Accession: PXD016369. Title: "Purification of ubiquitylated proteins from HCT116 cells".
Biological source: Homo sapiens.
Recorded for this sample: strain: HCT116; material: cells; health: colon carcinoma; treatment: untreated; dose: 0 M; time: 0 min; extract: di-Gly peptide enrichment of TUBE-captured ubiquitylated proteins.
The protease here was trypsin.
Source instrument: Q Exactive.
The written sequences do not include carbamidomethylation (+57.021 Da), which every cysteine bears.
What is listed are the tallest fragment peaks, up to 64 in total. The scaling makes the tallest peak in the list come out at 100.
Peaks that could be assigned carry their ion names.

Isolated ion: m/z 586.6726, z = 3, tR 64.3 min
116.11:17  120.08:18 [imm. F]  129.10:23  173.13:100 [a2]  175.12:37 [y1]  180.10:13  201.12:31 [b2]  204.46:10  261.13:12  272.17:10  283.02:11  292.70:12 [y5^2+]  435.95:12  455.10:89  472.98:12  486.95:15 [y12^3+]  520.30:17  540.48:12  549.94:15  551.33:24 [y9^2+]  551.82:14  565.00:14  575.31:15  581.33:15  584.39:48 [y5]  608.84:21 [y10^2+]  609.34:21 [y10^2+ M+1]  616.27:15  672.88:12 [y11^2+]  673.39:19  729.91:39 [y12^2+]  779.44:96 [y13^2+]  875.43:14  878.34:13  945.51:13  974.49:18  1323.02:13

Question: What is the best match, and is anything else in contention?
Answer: TVVNKDVFRDPALKR
Match probability: 0.99